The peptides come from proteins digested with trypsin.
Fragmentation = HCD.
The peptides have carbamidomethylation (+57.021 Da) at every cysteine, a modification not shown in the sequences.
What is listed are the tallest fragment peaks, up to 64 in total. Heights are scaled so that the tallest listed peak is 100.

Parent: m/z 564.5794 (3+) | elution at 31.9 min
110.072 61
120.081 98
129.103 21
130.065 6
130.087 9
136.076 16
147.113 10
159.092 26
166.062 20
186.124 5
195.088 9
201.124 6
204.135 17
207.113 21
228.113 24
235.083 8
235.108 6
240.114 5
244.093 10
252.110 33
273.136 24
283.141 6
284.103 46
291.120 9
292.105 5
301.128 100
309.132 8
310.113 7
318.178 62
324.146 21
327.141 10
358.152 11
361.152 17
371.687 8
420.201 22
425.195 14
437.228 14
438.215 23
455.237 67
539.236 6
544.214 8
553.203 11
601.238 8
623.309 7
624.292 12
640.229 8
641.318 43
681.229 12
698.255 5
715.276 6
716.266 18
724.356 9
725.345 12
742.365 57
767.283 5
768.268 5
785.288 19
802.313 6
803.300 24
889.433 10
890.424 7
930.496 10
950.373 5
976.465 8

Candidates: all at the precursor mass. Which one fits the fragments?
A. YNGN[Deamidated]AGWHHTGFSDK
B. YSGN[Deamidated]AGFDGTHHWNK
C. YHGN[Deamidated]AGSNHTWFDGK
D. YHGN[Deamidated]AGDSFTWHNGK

Choose D, YHGN[Deamidated]AGDSFTWHNGK. Count of matched b and y ions: 1 for A, 1 for B, 8 for C and 16 for D.

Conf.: confident, 99%
Ion assignments:
  301.128 b2
  120.081 immonium F
  455.237 y4
  318.178 y3
  110.072 immonium H
  742.365 y6
  641.318 y5
  252.110 int HN
  159.092 immonium W
  273.136 a2
  803.300 b8
  438.215 y4-17
  324.146 int WH
  129.103 y1-18
  207.113 int SF-28
  785.288 b8-18
  716.266 b7
  204.135 y2
  136.076 immonium Y
  425.195 int TWH
  437.228 y4-18
  725.345 y6-17
  624.292 y5-17
  358.152 b3
  889.433 y7
  244.093 int GN[Deamidated]A
  147.113 y1
  130.087 y1-17
  195.088 int HG
  724.356 y6-18
  371.687 y6(2+)
  601.238 b6
  544.214 b5
  976.465 y8
  309.132 int HNG
  310.113 int HGN[Deamidated]
  235.108 int SF
  539.236 int TWHN
  698.255 b7-18
  950.373 b9
  186.124 y2-18